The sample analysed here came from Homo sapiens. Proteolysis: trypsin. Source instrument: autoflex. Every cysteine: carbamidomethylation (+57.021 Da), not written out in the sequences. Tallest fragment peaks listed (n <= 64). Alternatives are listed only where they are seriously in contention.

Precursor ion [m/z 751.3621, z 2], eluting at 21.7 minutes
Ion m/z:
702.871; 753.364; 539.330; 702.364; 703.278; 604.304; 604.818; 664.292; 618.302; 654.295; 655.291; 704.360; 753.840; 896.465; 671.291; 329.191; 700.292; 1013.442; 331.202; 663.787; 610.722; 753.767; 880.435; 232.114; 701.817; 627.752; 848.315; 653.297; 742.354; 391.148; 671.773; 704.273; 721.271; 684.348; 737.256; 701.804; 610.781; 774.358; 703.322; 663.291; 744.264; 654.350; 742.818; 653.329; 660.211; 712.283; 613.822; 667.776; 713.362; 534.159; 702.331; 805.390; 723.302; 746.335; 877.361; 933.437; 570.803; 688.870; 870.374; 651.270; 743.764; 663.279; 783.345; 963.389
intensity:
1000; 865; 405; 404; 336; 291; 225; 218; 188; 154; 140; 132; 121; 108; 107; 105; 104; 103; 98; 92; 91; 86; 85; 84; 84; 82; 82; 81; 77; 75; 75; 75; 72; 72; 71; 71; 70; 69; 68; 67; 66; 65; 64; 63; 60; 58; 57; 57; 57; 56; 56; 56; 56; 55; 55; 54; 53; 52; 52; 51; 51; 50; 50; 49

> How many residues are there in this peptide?
13 residues.

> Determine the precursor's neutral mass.
That works out to 1500.710 Da: (m/z − 1.00728) × 2.

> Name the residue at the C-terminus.
R, arginine.

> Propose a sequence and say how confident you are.
VPS[Phospho]KNQNDPLPGR (0.99)

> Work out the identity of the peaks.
{"y3": 329.19, "y5": 539.33, "y11-98^2+": 604.30, "y11^2+": 653.30, "y6": 654.35, "b12-18^2+": 655.29, "b12^2+": 664.29, "y12^2+": 701.82, "prec-98^2+": 702.36, "prec-18^2+": 742.35, "y8": 896.47, "b8": 963.39}

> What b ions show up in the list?
b8 and b12.

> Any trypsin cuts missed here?
The count is 1, after K4.